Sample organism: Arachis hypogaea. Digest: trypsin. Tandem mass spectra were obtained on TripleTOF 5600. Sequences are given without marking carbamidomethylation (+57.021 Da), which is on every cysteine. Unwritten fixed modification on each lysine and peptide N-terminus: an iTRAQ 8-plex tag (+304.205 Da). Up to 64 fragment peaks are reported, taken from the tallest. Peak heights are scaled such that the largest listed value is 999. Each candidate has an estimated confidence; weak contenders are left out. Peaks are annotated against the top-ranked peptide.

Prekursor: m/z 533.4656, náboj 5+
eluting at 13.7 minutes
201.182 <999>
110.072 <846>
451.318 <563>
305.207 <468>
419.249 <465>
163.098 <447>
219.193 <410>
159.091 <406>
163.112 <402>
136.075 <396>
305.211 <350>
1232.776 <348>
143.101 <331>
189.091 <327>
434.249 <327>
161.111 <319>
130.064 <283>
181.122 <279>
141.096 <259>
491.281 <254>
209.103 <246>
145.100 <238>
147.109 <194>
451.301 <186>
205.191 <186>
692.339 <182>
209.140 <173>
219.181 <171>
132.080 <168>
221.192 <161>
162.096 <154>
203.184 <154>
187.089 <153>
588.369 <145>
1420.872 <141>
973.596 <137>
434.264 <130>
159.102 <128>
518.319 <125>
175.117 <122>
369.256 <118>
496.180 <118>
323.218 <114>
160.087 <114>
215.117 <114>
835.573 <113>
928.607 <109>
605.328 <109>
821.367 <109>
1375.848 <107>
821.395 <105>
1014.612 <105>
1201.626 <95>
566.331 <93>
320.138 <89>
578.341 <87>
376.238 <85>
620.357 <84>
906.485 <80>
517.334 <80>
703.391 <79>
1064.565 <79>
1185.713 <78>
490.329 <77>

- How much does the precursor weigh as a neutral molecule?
  The calculation (m/z − 1.00728) × 5 returns 2662.292 Da.

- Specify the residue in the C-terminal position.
  Lysine (K).

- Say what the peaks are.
  451.318: y1+ | 588.369: y2+ | 703.391: y3+ | 1064.565: y6+ | 1201.626: y7+ | 434.249: b1+ | 491.281: b2+ | 605.328: b3+ | 692.339: y9-NH3++ | 110.072: immonium H | 159.091: immonium W | 305.211: intact tag

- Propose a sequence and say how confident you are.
  EGNQNEWTQAHVFDDHK, probability 99%

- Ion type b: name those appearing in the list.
  b1, b2 and b3.

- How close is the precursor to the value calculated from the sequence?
  From the calculated m/z, 533.4670, an error of -2.6 ppm follows.

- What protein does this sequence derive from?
  Phosphatidate cytidylyltransferase (Ahy_A07g031246, A0A445C3C3), residues 453 to 469.